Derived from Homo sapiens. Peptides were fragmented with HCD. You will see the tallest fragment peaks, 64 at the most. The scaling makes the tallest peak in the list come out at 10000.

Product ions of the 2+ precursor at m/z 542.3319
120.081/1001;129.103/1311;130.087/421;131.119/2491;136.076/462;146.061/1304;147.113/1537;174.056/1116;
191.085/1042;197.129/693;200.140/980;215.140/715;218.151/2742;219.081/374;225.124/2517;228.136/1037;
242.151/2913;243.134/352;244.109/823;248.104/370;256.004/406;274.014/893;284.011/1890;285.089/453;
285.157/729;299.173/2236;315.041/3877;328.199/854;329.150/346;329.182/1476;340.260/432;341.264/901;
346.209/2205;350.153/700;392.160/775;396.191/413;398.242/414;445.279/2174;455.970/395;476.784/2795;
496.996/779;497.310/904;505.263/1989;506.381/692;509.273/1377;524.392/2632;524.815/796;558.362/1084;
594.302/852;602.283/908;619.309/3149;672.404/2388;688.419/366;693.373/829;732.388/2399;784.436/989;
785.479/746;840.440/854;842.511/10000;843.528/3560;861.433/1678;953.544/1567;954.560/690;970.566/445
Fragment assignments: y8 = 842.51; b2 = 242.15; y2 = 218.15; b2-NH3 = 225.12; y6 = 672.40; b3 = 299.17; y3 = 346.21; y4 = 445.28; y9-NH3 = 953.54; y1 = 147.11; y3-NH3 = 329.18; b5-NH3 = 509.27; y1-H2O = 129.10; y5 = 558.36; y2-H2O = 200.14; y3-H2O = 328.20; GIN internal = 285.16; y9 = 970.57; y1-NH3 = 130.09; GINL internal = 398.24
Peptide call: IQGINLVQAK [99%]
Chemical formula: C48H86N14O14
Calculated mass: 1082.6448 Da
Mass error: +4.1 ppm
Bond coverage: 9 of 9
Protein's organism: Homo sapiens
Precursor neutral mass: 1082.649 Da
Order not fixed by the main ion series: none